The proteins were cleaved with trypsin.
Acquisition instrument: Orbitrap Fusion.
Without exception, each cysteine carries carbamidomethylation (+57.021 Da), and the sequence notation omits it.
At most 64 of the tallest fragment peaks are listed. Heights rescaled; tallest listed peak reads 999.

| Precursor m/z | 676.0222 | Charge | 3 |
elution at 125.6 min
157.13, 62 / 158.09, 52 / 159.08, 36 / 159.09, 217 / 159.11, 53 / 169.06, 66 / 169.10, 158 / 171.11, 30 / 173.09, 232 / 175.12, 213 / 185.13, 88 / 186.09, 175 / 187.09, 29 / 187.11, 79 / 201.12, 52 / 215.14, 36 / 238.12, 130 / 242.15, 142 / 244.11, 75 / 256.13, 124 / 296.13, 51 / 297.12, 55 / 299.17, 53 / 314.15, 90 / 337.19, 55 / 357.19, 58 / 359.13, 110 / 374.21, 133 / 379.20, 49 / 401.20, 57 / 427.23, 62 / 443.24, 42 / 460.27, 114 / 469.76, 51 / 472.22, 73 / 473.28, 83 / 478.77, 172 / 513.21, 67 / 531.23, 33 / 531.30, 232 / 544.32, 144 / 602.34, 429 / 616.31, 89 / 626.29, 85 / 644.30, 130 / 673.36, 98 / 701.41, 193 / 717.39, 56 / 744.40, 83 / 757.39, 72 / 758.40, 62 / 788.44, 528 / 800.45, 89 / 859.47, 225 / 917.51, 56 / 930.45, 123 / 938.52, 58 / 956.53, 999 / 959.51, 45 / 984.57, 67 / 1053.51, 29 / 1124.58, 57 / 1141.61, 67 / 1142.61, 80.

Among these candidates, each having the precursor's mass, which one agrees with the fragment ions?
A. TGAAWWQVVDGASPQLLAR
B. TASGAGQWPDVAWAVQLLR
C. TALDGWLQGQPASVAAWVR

Answer: C

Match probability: 0.99
Fragment assignments: y9 = 956.53, y7 = 788.44, y5 = 602.34, y4 = 531.30, b2 = 173.09, imm(W) = 159.09, y1 = 175.12, y6 = 701.41, int. QG = 186.09, y9 2+ = 478.77, int. PA = 169.10, int. LQ = 242.15, int. PAS-H2O = 238.12, b6 = 644.30, int. PAS = 256.13, y3 = 460.27, int. DGW = 359.13, int. QGQ = 314.15, a6 = 616.31, int. AL = 185.13, b6-H2O = 626.29, y11 M+1 = 1142.61, int. SV = 187.11, int. GW = 244.11, int. LDGW = 472.22, b7 = 757.39, y11 = 1141.61, int. AL-CO = 157.13, y9-H2O = 938.52, y11-NH3 = 1124.58, b4 = 401.20, int. LQG = 299.17, int. SV-CO = 159.11, y1-NH3 = 158.09, y9-H2O 2+ = 469.76, y3-NH3 = 443.24, int. AS = 159.08, int. VA = 171.11